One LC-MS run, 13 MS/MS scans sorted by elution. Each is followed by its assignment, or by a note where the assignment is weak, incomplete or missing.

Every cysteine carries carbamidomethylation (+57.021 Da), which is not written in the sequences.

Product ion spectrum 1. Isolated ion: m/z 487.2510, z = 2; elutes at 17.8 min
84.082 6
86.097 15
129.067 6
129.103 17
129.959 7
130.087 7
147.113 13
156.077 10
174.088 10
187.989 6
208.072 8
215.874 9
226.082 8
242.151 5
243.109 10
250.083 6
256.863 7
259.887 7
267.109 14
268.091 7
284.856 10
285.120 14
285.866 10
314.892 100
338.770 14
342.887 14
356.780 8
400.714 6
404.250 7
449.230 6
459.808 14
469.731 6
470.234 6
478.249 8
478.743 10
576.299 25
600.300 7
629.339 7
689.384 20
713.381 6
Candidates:
* (ac)-NQIGDKEK - fair
Assignments: 84.082 [imm K-NH3] | 86.097 [imm L/I] | 129.067 [a1] | 129.103 [y1-H2O] | 130.087 [y1-NH3] | 147.113 [y1] | 267.109 [b2-H2O] | 268.091 [b2-NH3] | 285.120 [b2] | 400.714 [y7-NH3 2+] | 404.250 [y3] | 478.249 [p-H2O 2+] | 478.743 [p-NH3 2+] | 576.299 [y5] | 689.384 [y6]

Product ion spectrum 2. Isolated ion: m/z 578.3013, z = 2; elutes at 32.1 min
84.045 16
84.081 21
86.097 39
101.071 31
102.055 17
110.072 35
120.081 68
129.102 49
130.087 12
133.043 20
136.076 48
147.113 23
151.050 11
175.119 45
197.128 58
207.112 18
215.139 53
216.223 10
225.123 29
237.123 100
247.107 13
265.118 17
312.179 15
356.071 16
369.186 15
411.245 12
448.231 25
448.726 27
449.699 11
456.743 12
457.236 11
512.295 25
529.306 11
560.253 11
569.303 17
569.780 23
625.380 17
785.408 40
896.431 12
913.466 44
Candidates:
* (ac)-SIQCLTVHR - good
Molecular formula: C48H82N16O15S | Share of listed intensity explained: 51% | Cleavages seen: 7 of 8 | Residues whose order the peaks leave open: S1-I2
Assignments: 84.045 [imm Q-NH3] | 86.097 [imm L/I] | 101.071 [imm Q] | 102.055 [a1] | 110.072 [imm H] | 133.043 [imm C(cam)] | 175.119 [y1] | 215.139 [a2] | 225.123 [b2-H2O] | 312.179 [y2] | 411.245 [y3] | 448.231 [y7-H2O 2+] | 448.726 [y7-NH3 2+] | 457.236 [y7 2+] | 512.295 [y4] | 569.303 [p-H2O 2+] | 569.780 [p-NH3 2+] | 625.380 [y5] | 785.408 [y6] | 896.431 [y7-NH3] | 913.466 [y7]

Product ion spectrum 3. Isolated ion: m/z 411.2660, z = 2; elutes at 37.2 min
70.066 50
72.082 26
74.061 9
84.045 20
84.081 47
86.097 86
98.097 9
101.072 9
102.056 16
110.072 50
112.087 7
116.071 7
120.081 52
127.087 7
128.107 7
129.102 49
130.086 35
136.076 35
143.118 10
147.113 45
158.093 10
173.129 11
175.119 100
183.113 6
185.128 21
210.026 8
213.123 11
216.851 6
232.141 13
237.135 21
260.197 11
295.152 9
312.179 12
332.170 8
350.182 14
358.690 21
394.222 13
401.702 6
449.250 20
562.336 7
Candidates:
* (+26)-VSHVIIK - fair
Assignments: 72.082 [imm V] | 84.081 [imm K-NH3] | 86.097 [imm L/I] | 98.097 [a1] | 110.072 [imm H] | 129.102 [y1-H2O] | 130.086 [y1-NH3] | 147.113 [y1] | 185.128 [a2] | 213.123 [b2] | 260.197 [y2] | 332.170 [b3-H2O] | 350.182 [b3] | 449.250 [b4] | 562.336 [b5]

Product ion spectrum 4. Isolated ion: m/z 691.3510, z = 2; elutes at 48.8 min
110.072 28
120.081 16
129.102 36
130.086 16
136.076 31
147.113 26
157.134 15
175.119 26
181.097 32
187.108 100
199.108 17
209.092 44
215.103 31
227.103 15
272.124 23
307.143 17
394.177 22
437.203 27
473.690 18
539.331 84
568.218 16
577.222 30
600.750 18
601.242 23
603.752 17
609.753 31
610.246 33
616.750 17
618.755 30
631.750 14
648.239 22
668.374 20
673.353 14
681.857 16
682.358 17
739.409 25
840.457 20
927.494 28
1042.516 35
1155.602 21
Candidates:
* (ac)-SPLDSTAEPPAVR - good
Molecular formula: C59H96N16O22 | Share of listed intensity explained: 34% | Cleavages seen: 8 of 12 | Residues whose order the peaks leave open: S1-P2, P9-V12
Assignments: 175.119 [y1] | 199.108 [a2] | 209.092 [b2-H2O] | 227.103 [b2] | 437.203 [b4-H2O] | 539.331 [y5] | 668.374 [y6] | 739.409 [y7] | 840.457 [y8] | 927.494 [y9] | 1042.516 [y10] | 1155.602 [y11]

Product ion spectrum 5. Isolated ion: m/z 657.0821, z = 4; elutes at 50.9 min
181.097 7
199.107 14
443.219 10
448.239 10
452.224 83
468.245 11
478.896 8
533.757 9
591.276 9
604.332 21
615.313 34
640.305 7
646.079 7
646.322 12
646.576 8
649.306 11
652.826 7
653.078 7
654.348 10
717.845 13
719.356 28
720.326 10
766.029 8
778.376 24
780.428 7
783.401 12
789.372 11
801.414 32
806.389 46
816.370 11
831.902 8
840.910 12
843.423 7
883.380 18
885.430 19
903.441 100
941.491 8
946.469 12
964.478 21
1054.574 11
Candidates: no confident match

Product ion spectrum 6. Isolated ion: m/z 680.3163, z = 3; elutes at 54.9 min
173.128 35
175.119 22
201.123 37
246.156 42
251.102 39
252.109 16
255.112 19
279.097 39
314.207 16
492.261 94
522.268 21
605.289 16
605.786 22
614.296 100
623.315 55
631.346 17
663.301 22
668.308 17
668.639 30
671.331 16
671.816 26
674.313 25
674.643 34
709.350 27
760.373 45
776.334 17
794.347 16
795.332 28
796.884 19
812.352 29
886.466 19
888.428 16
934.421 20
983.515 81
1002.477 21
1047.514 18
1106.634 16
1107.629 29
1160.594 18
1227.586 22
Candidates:
* (ac)-QFEHLDPQNQHTFEAR - tentative
Assignments: 175.119 [y1] | 246.156 [y2] | 522.268 [y4] | 605.289 [y10-H2O 2+] | 605.786 [y10-NH3 2+] | 614.296 [y10 2+] | 623.315 [y5] | 663.301 [y11-NH3 2+] | 671.816 [y11 2+] | 674.313 [p-H2O 3+] | 674.643 [p-NH3 3+] | 760.373 [y6] | 794.347 [b6-H2O] | 795.332 [b6-NH3] | 796.884 [y13 2+] | 812.352 [b6] | 888.428 [y7] | 1002.477 [y8] | 1227.586 [y10]

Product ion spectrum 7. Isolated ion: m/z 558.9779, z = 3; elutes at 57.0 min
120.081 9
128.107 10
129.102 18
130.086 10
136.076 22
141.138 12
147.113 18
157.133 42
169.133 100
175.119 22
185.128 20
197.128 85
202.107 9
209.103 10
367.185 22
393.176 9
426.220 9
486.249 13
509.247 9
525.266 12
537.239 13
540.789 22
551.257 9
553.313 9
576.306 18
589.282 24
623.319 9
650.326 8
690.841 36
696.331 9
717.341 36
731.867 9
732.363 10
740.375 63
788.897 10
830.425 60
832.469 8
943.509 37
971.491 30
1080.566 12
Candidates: not identified

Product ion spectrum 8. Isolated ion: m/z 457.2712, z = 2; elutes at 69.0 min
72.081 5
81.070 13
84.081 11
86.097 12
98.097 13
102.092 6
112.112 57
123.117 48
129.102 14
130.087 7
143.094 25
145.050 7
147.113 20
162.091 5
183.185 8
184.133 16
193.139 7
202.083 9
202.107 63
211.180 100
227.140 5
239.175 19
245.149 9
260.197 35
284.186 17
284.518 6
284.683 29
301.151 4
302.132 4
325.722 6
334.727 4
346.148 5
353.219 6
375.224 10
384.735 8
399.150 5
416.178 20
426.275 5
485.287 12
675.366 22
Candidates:
* (+26)-VINSVDIK - good
Share of listed intensity explained: 45% | Cleavages seen: 5 of 7 | Residues whose order the peaks leave open: V1-I2, S4-V5
Assignments: 72.081 [imm V] | 84.081 [imm K-NH3] | 86.097 [imm L/I] | 98.097 [a1] | 129.102 [y1-H2O] | 130.087 [y1-NH3] | 147.113 [y1] | 211.180 [a2] | 239.175 [b2] | 260.197 [y2] | 301.151 [NSV internal] | 302.132 [SVD internal] | 353.219 [b3] | 375.224 [y3] | 416.178 [NSVD internal] | 675.366 [y6]

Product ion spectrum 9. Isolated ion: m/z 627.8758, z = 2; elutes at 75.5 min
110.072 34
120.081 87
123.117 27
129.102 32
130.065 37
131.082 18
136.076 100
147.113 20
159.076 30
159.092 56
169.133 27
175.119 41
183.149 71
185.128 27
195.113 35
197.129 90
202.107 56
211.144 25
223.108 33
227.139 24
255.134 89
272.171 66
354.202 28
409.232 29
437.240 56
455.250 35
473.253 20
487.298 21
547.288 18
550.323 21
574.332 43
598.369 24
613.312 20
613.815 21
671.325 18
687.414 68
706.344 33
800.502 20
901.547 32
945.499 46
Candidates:
* (+26)-LDVTILSPSRK - good
Share of listed intensity explained: 31% | Cleavages seen: 7 of 10 | Residues whose order the peaks leave open: L1-D2, P8-R10
Assignments: 129.102 [y1-H2O] | 147.113 [y1] | 227.139 [a2] | 255.134 [b2] | 354.202 [b3] | 437.240 [b4-H2O] | 455.250 [b4] | 487.298 [y4] | 550.323 [b5-H2O] | 574.332 [y5] | 687.414 [y6] | 800.502 [y7] | 901.547 [y8]

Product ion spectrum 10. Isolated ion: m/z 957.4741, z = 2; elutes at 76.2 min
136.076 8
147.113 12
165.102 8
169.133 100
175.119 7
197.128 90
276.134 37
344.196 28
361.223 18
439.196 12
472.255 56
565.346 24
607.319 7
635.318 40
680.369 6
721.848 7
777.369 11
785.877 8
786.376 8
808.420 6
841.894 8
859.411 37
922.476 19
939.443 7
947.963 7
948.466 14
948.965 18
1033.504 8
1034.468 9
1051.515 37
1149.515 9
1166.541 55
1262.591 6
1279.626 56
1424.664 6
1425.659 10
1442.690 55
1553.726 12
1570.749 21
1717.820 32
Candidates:
* (+26)-AVFQYIDENQDRYVK - good
Share of listed intensity explained: 92% | Cleavages seen: 10 of 14 | Residues whose order the peaks leave open: A1-V2, N9-Q10, R12-V14
Assignments: 136.076 [imm Y] | 147.113 [y1] | 169.133 [a2] | 197.128 [b2] | 276.134 [FQ internal] | 344.196 [b3] | 439.196 [FQY internal] | 472.255 [b4] | 565.346 [y4] | 607.319 [a5] | 635.318 [b5] | 680.369 [y5] | 721.848 [y11 2+] | 777.369 [y12-NH3 2+] | 785.877 [y12 2+] | 786.376 [y12 2+ M+1] | 859.411 [y13 2+] | 922.476 [y7] | 948.466 [p-H2O 2+] | 948.965 [p-NH3 2+] | 1033.504 [y8-H2O] | 1051.515 [y8] | 1149.515 [y9-NH3] | 1166.541 [y9] | 1262.591 [y10-NH3] | 1279.626 [y10] | 1425.659 [y11-NH3] | 1442.690 [y11] | 1553.726 [y12-NH3] | 1570.749 [y12] | 1717.820 [y13]

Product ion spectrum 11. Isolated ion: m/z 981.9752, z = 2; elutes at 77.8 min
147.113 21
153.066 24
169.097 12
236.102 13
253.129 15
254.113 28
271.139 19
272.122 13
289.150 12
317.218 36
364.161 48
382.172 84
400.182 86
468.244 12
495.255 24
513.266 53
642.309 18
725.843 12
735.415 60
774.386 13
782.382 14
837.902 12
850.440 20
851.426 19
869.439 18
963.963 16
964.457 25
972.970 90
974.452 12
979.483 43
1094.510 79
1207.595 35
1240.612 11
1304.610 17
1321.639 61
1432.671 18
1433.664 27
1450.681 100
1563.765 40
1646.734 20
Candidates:
* (ac)-AGTQIENIDEDFRDGLK - good
Molecular formula: C83H131N23O32 | Share of listed intensity explained: 84% | Cleavages seen: 11 of 16 | Residues whose order the peaks leave open: A1-T3, F12-D14, G15-L16
Assignments: 147.113 [y1] | 153.066 [b2-H2O] | 254.113 [b3-H2O] | 272.122 [b3] | 317.218 [y3] | 382.172 [b4-H2O] | 400.182 [b4] | 495.255 [b5-H2O] | 513.266 [b5] | 642.309 [b6] | 725.843 [y12 2+] | 735.415 [y6] | 782.382 [y13 2+] | 837.902 [y14-NH3 2+] | 850.440 [y7] | 851.426 [b8-H2O] | 869.439 [b8] | 972.970 [p-H2O 2+] | 979.483 [y8] | 1094.510 [y9] | 1207.595 [y10] | 1304.610 [y11-NH3] | 1321.639 [y11] | 1432.671 [y12-H2O] | 1433.664 [y12-NH3] | 1450.681 [y12] | 1563.765 [y13] | 1646.734 [b14]

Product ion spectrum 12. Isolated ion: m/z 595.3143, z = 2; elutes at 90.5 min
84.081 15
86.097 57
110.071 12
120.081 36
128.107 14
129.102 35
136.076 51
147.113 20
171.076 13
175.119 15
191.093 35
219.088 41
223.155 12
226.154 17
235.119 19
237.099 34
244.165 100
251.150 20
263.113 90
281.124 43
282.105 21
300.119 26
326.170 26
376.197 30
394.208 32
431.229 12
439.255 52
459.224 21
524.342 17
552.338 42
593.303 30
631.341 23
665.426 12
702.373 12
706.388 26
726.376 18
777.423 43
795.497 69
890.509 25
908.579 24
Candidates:
* (ac)-EQLAIAEFAR - good
Molecular formula: C53H84N14O17 | Share of listed intensity explained: 25% | Cleavages seen: 5 of 9 | Residues whose order the peaks leave open: E1-Q2, A6-A9
Assignments: 86.097 [imm L/I] | 120.081 [imm F] | 175.119 [y1] | 282.105 [b2-H2O] | 300.119 [b2] | 376.197 [y3-NH3] | 593.303 [y5] | 706.388 [y6] | 777.423 [y7] | 890.509 [y8]

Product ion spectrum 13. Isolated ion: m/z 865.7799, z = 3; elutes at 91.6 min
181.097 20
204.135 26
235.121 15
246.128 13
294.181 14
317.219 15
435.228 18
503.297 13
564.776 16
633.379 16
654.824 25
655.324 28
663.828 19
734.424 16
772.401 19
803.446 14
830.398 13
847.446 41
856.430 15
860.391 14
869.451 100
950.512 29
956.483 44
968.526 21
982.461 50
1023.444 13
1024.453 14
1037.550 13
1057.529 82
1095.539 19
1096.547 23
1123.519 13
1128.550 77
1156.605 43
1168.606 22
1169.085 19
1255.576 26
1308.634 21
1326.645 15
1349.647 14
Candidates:
* (+26)-LLSHGVTSFCPTLVTSPPEVYHK - speculative
Assignments: 435.228 [y7 2+] | 564.776 [b10 2+] | 633.379 [b6] | 654.824 [b12-H2O 2+] | 655.324 [b12-H2O 2+ M+1] | 663.828 [b12 2+] | 734.424 [b7] | 772.401 [y6] | 803.446 [b8-H2O] | 869.451 [y7] | 950.512 [b9-H2O] | 956.483 [y8] | 968.526 [b9] | 1057.529 [y9] | 1128.550 [b10] | 1156.605 [y10] | 1308.634 [b12-H2O] | 1326.645 [b12]

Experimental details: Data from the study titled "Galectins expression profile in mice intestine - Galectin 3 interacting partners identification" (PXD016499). The sample originates from Mus musculus. Conditions of this sample: strain: C57BL/6; material: jejunum enterocytes. Proteins were digested with trypsin. The technique used to fragment the peptides was HCD.